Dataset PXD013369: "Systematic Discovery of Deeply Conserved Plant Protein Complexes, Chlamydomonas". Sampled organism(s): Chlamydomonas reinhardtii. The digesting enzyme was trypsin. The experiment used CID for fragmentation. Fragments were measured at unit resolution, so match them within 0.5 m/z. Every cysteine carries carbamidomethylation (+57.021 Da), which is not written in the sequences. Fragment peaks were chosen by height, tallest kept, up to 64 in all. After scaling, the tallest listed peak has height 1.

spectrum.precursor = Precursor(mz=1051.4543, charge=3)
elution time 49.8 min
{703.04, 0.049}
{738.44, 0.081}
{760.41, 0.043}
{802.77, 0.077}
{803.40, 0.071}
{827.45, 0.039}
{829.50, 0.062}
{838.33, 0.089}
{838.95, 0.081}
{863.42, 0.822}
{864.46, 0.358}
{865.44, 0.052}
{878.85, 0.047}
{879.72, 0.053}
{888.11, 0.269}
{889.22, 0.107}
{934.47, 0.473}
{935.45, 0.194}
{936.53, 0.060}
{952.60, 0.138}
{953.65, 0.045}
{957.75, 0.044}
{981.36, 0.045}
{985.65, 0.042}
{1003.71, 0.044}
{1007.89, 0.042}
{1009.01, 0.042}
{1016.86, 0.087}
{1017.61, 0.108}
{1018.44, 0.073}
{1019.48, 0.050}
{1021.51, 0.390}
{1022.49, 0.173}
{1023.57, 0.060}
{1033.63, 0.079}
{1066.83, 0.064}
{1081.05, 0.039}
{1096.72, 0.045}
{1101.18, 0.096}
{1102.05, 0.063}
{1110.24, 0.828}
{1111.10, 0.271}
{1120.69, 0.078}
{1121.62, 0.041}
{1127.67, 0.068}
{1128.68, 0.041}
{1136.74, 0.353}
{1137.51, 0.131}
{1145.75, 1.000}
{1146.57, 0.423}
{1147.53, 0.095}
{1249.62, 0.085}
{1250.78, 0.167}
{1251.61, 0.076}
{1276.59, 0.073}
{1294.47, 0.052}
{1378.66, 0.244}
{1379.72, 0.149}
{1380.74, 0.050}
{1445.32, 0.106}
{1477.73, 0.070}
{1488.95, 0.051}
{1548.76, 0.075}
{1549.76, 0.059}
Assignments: b20^2 = 1145.75, b19^2 = 1110.24, y9 = 863.42, y10 = 934.47, y11 = 1021.51, y9 isotope = 864.46, b20-18^2 = 1136.74, b15^2 = 888.11, y14 = 1378.66, y10 isotope = 935.45, y11 isotope = 1022.49, b22^2 = 1250.78, y14 isotope = 1379.72, b16^2 = 952.60, b26^2 = 1445.32, b19-18^2 = 1101.18, b14^2 = 838.33, b17^2 = 1016.86, y13 = 1249.62, b12^2 = 738.44, y12 = 1120.69, y16 = 1548.76, b10 = 1276.59, y15 = 1477.73, y16 isotope = 1549.76, b6 = 760.41, y12 isotope = 1121.62
Possible identities:
#1 SEREEEEEEEQAEAVEEVSAPLSSNTSSA, very high
Cleavages seen: 13 of 28
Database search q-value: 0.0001
Residues the ladder does not order: S1-E6, Q11-A12, P21-L22, S23-T26, S27-A29